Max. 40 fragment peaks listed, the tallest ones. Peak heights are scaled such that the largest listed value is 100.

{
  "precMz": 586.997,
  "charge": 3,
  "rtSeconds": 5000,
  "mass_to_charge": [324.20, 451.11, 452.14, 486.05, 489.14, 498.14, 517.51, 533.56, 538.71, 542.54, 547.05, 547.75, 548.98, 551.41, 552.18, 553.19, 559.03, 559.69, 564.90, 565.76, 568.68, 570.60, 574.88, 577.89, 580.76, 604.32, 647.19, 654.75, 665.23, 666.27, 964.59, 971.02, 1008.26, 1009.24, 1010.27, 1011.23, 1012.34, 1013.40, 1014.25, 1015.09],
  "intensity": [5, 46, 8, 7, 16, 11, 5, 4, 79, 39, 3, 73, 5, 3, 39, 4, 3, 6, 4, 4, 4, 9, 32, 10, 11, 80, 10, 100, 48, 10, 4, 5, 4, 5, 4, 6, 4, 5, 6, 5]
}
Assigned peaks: y1+ = 451.11, y2+ = 552.18, y3+ = 665.23, b7++ = 547.75, b8++ = 604.32, b9++ = 654.75, y3-H2O+ = 647.19, b7-H2O++ = 538.71, b6++ or y6++ = 498.14, y1+ iso1 = 452.14, y3+ iso1 = 666.27
First choice: [+304.2071]-EM[+15.9949]PSETVLTK[+304.2071]
Chance of being right: 55%
Not ruled out: none close
Neutral mass: 1757.969 Da

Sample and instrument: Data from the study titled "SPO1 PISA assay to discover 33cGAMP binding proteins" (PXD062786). Source organism: Bacillus phage SPO1. Recorded for this sample: material: phage-infected cell lysate; extract: soluble protein after heat treatment (PISA); multiplexed conditions: buffer control, 3′3′-cGAMP 200 µM, 3′3′-cGG 200 µM; heat gradient 48–58 °C. The protein sample was treated with trypsin for digestion. Acquisition: CID on Orbitrap Eclipse. Fragment masses are of low resolution, good to about 0.5 m/z.